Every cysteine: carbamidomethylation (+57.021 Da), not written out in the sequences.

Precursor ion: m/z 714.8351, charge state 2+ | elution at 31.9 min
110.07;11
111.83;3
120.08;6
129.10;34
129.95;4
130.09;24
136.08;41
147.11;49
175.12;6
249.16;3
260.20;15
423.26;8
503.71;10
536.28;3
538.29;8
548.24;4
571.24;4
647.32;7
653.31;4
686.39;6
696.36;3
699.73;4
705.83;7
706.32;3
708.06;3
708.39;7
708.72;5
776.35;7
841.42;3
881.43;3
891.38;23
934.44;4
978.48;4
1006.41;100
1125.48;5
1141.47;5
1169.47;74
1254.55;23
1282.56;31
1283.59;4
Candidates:
1) FRDEVEDDYIK, probability 99%
Modified residues: none
Matched intensity: 82%
Bonds covered: 8 of 10
Assigned peaks: 120.08 -> immonium F | 129.10 -> y1-H2O | 130.09 -> y1-NH3 | 136.08 -> immonium Y | 147.11 -> y1 | 260.20 -> y2 | 423.26 -> y3 | 503.71 -> b8²⁺ | 538.29 -> y4 | 548.24 -> b4 | 647.32 -> b5 | 653.31 -> y5 | 705.83 -> precursor-H2O²⁺ | 706.32 -> precursor-NH3²⁺ | 776.35 -> b6 | 881.43 -> y7 | 891.38 -> b7 | 1006.41 -> b8 | 1125.48 -> y9 | 1141.47 -> a9 | 1169.47 -> b9 | 1282.56 -> b10

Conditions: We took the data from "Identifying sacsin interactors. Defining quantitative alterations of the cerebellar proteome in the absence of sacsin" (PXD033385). Organisms in this study: Homo sapiens and Mus musculus. Sample details: strain: C57BL/6; material: cerebellum; genotype: Sacs knockout; extract: whole tissue lysate (8 M urea); method: Orbitrap Exploris 480. Peptides were generated by digestion with trypsin. Peptides were fragmented with HCD.